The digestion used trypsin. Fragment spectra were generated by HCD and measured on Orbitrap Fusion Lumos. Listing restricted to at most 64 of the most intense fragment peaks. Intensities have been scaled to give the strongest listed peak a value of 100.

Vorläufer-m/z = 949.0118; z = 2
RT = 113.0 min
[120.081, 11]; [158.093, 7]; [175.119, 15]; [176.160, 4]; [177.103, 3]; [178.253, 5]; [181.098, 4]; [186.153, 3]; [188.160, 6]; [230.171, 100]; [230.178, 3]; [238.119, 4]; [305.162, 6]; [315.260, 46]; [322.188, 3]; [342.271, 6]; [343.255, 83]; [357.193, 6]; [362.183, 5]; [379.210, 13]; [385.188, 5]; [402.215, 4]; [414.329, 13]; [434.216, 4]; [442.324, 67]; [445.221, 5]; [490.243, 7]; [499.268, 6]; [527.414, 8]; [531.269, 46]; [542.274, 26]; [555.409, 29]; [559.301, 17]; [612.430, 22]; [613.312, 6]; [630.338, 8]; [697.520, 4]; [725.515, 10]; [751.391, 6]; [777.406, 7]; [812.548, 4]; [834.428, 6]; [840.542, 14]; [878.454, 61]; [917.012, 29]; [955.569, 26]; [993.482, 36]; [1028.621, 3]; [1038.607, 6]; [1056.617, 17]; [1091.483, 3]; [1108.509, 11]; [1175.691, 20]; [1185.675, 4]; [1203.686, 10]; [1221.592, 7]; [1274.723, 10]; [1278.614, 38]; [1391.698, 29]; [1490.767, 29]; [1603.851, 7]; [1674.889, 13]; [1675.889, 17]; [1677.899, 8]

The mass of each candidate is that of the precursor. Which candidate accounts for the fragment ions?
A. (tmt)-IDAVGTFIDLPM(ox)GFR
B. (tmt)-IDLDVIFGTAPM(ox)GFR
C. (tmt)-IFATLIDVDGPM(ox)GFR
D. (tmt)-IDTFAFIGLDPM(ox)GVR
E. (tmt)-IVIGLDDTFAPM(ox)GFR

E, i.e. (tmt)-IVIGLDDTFAPM(ox)GFR. A count of matched b and y ions gives 5 for A, 6 for B, 5 for C, 3 for D and 13 for E.

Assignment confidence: very high, 99%
Peak labels: 175.12 (y1), 322.19 (y2), 379.21 (y3), 343.26 (b1), 442.32 (b2), 555.41 (b3), 612.43 (b4), 725.52 (b5), 840.54 (b6), 955.57 (b7), 1056.62 (b8), 1203.69 (b9), 1274.72 (b10), 158.09 (y1-NH3), 305.16 (y2-NH3), 362.18 (y3-NH3), 559.30 (y5-CH4SO), 630.34 (y6-CH4SO), 777.41 (y7-CH4SO), 878.45 (y8-CH4SO), 993.48 (y9-CH4SO), 1108.51 (y10-CH4SO), 1221.59 (y11-CH4SO), 1278.61 (y12-CH4SO), 1391.70 (y13-CH4SO), 1490.77 (y14-CH4SO), 1038.61 (b8-H2O), 1185.68 (b9-H2O), 315.26 (a1), 414.33 (a2), 527.41 (a3), 697.52 (a5), 812.55 (a6), 1028.62 (a8), 1175.69 (a9), 917.01 (p-CH4SO^2), 120.08 (immonium F), 230.17 (tag ion)